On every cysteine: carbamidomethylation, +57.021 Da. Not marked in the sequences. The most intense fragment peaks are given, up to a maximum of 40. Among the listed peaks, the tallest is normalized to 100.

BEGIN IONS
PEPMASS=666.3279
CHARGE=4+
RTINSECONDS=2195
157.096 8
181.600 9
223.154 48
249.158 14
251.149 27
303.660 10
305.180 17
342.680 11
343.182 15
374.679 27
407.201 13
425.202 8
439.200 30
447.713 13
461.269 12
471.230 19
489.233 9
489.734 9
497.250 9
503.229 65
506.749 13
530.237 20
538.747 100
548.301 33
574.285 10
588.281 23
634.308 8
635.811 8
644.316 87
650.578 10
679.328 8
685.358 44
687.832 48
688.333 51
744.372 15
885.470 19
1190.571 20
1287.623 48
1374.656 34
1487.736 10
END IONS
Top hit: HIVM[Oxidation]HNEQAVISPSW[Dioxidation]SIHSGVGTK (85%)
Mods: oxidation on M4 and dioxidation on W15
Chemical formula: C115H180N34O37S
Calculated mass: 2661.2969 Da
Precursor mass error: -5.4 ppm
Explained intensity: 85%
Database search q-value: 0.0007
Precursor neutral mass: 2661.282 Da
Order not shown by the fragments: H1-I2, V3-M4, S14-W15, S16-I17, G20-V21, G22-K24
Peak assignments: 157.096 -> int. GV, 223.154 -> a2, 251.149 -> b2, 305.180 -> y3, 343.182 -> y7 2+, 374.679 -> b6 2+, 439.200 -> b7 2+, 461.269 -> y5, 497.250 -> b4, 503.229 -> b8 2+, 530.237 -> b9-NH3 2+, 538.747 -> b9 2+, 548.301 -> y6, 588.281 -> b10 2+, 634.308 -> b5, 635.811 -> b11-H2O 2+, 644.316 -> y12 2+, 679.328 -> b12-H2O 2+, 685.358 -> y7, 687.832 -> y13 2+, 688.333 -> b12 2+, 744.372 -> y14 2+, 885.470 -> y9, 1190.571 -> y11, 1287.623 -> y12, 1374.656 -> y13, 1487.736 -> y14

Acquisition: Enzymatic digestion was performed using trypsin. MS2 spectra: HCD, acquired on Orbitrap Fusion Lumos.